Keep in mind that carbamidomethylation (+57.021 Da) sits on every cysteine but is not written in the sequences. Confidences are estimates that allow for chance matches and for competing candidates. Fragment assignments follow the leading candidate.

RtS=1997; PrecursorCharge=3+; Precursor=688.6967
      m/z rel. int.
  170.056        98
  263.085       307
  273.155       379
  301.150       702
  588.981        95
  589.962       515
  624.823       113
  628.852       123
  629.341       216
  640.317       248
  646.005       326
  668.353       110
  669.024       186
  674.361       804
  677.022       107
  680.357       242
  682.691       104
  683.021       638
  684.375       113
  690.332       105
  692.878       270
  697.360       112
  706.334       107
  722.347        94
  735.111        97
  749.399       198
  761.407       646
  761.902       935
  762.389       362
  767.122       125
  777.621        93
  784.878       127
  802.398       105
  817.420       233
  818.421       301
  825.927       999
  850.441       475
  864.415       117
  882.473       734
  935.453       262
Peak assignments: {"y6+": 749.399, "y7+ +T": 850.441, "y10++ +RIH": 628.852, "y11++ +Q": 692.878, "y12++ +H": 761.407, "y13++ +E": 825.927, "y14++ +I": 882.473, "b3+ +[+43.0058]-SGL": 301.150, "y5-H2O+": 674.361, "y11-NH3++": 684.375, "y13-NH3++": 817.420, "b2-H2O+": 170.056, "a3+": 273.155, "precursor-H2O+++": 682.691, "precursor-NH3+++": 683.021}
Rank 1: [+43.0058]-SGLIEHQRIHTGERPYK
Chance of being right: 0.90
Theoretical neutral mass: 2063.0661 Da; Precursor error: +1.1 ppm; Explained intensity: 55%; Bond coverage: 7 of 16; Protein: Zinc finger protein with KRAB and SCAN domains 8 (ZKSCAN8, Q15776); Location: 503-519; Measured neutral mass: 2063.068 Da; Residues whose order the peaks leave open: S1-L3, R8-H10, G12-K17

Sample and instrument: The sample was taken from Homo sapiens. Experimental condition: strain: U2OS; treatment: untreated; time: 0 h; extract: His10-SUMO-2 conjugate purification (denaturing). Digestion protease: trypsin. Fragmentation was done with HCD.